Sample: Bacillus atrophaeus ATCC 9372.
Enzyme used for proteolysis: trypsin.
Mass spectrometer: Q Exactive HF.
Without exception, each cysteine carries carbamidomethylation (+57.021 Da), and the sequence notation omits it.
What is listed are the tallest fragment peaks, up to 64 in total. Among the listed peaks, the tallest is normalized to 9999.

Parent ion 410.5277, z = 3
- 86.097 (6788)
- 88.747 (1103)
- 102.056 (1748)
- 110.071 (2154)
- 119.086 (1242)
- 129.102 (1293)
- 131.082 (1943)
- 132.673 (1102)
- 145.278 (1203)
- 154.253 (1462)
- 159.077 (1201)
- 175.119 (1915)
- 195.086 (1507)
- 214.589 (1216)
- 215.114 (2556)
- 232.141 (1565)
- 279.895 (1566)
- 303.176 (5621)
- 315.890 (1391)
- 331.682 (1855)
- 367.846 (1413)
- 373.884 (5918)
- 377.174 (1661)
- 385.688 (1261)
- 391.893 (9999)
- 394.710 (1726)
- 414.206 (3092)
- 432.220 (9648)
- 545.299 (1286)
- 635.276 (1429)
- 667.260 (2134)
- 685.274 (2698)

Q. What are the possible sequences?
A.
#1 SAGHMNSLEAGR (0.99)

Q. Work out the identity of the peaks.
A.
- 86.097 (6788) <L/I immonium>
- 88.747 (1103) <unknown>
- 102.056 (1748) <E immonium>
- 110.071 (2154) <H immonium>
- 119.086 (1242) <unknown>
- 129.102 (1293) <unknown>
- 131.082 (1943) <a(2)>
- 132.673 (1102) <unknown>
- 145.278 (1203) <unknown>
- 154.253 (1462) <unknown>
- 159.077 (1201) <b(2)>
- 175.119 (1915) <y(1)>
- 195.086 (1507) <internal GH>
- 214.589 (1216) <unknown>
- 215.114 (2556) <y(2)-17>
- 232.141 (1565) <y(2)>
- 279.895 (1566) <unknown>
- 303.176 (5621) <y(3)>
- 315.890 (1391) <unknown>
- 331.682 (1855) <unknown>
- 367.846 (1413) <unknown>
- 373.884 (5918) <unknown>
- 377.174 (1661) <unknown>
- 385.688 (1261) <unknown>
- 391.893 (9999) <unknown>
- 394.710 (1726) <unknown>
- 414.206 (3092) <y(4)-18>
- 432.220 (9648) <y(4)>
- 545.299 (1286) <y(5)>
- 635.276 (1429) <unknown>
- 667.260 (2134) <b(7)-18>
- 685.274 (2698) <b(7)>

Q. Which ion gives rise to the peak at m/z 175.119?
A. m/z 175.119 is assigned as y(1), that is, the last residue (R), charge 1+.

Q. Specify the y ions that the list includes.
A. y1, y2, y3, y4 and y5.

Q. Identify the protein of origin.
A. Metal-dependent hydrolase (BATR1942_02730, A0ABM5LUJ9), residues 186 to 197.